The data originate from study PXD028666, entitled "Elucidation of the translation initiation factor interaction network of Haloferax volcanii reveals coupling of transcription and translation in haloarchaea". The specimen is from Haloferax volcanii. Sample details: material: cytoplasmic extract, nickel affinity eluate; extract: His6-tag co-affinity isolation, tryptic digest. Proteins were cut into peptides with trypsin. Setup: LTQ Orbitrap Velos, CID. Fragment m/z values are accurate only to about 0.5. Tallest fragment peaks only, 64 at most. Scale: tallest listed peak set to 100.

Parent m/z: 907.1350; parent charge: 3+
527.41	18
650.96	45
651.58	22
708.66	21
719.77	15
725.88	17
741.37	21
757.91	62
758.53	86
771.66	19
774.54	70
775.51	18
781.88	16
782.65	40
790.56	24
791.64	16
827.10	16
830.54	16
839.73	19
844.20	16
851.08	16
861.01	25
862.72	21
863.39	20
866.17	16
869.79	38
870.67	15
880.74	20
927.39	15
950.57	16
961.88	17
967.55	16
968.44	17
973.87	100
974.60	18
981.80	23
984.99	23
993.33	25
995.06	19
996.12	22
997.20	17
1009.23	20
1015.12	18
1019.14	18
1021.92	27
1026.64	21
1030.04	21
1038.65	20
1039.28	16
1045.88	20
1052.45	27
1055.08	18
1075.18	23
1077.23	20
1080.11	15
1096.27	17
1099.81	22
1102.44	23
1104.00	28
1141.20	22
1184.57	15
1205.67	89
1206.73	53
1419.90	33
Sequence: MRVQESYPVDVDAIRADFPILER
Match probability: 0.90
Modifications: none; Calculated monoisotopic mass: 2718.3799 Da; Backbone bonds with an ion: 6 of 22; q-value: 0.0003; Protein match: Cysteine desulfurase (sufS, D4GYV5); Order not shown by the fragments: M1-S6, Y7-D10, A13-R15, A16-D17, F18-R23
Identified fragments:
mz,ion
650.96,y11(2+)
708.66,y12(2+)
757.91,y13(2+)
774.54,y6
775.51,y6 isotope
880.74,b15(2+)
973.87,b17(2+)
974.60,b8-NH3
995.06,y17(2+)
1205.67,b10
1206.73,b10 isotope
1419.90,b12